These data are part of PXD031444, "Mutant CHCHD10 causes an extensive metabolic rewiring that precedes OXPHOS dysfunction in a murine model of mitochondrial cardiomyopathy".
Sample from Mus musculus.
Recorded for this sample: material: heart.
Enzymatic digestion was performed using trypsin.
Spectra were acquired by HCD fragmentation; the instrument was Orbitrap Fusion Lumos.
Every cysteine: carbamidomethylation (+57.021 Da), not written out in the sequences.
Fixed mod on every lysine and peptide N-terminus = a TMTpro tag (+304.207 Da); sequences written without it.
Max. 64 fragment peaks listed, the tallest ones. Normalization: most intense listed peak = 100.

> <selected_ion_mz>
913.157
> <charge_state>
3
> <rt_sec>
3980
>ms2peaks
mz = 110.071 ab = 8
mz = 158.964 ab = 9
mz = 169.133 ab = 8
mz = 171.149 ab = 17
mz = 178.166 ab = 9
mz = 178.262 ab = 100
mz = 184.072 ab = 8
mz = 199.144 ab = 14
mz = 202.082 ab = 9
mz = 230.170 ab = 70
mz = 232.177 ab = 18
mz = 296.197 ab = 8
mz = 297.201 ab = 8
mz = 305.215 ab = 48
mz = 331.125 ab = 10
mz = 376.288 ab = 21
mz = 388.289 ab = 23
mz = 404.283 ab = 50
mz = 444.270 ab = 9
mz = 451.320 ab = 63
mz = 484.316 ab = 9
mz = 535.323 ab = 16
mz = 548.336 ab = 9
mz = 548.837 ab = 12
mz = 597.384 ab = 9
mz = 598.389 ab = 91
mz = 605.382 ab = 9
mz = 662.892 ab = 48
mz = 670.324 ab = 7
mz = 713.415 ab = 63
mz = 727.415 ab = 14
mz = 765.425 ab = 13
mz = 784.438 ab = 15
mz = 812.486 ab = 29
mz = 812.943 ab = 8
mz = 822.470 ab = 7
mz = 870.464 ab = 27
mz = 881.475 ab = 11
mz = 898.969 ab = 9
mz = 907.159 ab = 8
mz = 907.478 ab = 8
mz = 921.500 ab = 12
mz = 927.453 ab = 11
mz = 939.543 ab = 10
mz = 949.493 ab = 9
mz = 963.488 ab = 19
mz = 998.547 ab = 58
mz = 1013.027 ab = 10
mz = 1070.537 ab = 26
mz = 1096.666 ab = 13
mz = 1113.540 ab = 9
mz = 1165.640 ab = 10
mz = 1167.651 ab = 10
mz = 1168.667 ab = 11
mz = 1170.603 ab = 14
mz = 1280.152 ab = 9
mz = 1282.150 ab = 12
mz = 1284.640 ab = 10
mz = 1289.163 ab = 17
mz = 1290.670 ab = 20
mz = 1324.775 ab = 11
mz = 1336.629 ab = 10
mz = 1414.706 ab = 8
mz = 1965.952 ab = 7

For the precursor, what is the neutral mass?
First m/z − 1.00728, then × 3: 2736.449 Da.

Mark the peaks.
451.320 = y1 +K | 598.389 = y2 +F | 713.415 = y3 +D | 812.486 = y4 +V | 998.547 = y6 +GE | 1170.603 = y8 +GD | 1284.640 = y9 +N | 404.283 = b1 +V | 535.323 = b2 +M | 484.316 = b3 2+ +K | 1096.666 = b4 +E | 548.837 = b4 2+ | 605.382 = b5 2+ +L | 1324.775 = b6 +D | 662.892 = b6 2+ | 727.415 = b7 2+ +E | 784.438 = b8 2+ +N | 812.943 = b9 2+ +G | 870.464 = b10 2+ +D | 898.969 = b11 2+ +G | 963.488 = b12 2+ +E | 1013.027 = b13 2+ +V | 1070.537 = b14 2+ +D | 376.288 = a1 | 907.159 = p-H2O 3+ | 907.478 = p-NH3 3+ | 305.215 = whole tag

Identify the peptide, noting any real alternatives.
VMKELDENGDGEVDFK - high, 99%